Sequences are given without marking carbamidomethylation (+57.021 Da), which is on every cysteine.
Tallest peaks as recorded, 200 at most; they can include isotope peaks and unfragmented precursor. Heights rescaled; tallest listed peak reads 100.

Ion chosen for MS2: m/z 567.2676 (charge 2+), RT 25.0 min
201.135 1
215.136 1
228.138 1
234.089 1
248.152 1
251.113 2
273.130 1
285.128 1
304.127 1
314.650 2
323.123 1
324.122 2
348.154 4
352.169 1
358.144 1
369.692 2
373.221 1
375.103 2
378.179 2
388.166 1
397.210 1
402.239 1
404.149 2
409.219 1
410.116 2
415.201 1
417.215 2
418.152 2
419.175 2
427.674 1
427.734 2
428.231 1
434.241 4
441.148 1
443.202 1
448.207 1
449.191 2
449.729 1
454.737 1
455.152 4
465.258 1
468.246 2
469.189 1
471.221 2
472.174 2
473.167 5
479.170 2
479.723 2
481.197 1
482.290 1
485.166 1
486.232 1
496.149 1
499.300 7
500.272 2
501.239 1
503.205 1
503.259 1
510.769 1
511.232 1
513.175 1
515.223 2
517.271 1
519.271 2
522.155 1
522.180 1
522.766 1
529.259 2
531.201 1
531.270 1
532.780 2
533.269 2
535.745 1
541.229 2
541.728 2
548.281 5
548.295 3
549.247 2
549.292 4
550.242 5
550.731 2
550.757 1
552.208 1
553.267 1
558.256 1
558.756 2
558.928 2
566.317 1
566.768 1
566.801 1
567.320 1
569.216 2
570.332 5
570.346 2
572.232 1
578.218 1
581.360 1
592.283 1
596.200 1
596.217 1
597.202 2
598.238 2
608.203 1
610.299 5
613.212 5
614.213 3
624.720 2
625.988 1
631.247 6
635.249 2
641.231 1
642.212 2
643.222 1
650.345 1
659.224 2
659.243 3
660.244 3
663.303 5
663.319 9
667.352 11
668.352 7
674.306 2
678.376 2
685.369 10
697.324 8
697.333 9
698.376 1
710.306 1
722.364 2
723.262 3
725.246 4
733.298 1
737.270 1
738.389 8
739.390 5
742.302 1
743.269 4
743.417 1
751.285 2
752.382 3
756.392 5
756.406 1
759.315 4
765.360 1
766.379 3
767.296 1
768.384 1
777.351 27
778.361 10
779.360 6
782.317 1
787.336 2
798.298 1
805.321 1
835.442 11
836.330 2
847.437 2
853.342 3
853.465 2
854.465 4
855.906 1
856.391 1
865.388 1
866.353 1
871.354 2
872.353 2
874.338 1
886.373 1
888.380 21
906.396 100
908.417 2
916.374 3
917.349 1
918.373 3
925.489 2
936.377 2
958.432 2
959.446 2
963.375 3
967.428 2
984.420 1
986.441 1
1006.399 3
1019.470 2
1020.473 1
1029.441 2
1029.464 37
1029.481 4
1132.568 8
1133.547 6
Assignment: NIENDNWTK
Certainty: 99%
Molecular formula: C48H72N14O18 | Monoisotopic mass: 1132.5149 Da | Mass error: +5.1 ppm | Intensity explained: 31% | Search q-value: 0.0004 | Precursor neutral mass: 1132.521 Da | Residues the ladder does not order: T8-K9
Peak identities:
228.138	b(2)
417.215	y(3)-NH3
434.241	y(3)
471.221	b(4)
501.239	y(8)-H2O²⁺
548.281	y(4)
558.256	precursor-H2O²⁺
558.756	precursor-NH3²⁺
569.216	b(5)-NH3
663.303	y(5)
777.351	y(6)
778.361	y(6) M+1
779.360	y(6) M+2
886.373	b(7)
888.380	y(7)-H2O
906.396	y(7)
1019.470	y(8)
1020.473	y(8) M+1

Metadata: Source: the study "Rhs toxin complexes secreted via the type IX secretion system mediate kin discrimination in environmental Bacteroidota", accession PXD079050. The sample originates from Chryseobacterium nematophagum. Sample conditions: material: culture supernatant (secreted proteins); genotype: wild type; time: overnight culture; extract: TCA precipitation. The protease used was trypsin. Run on timsTOF HT.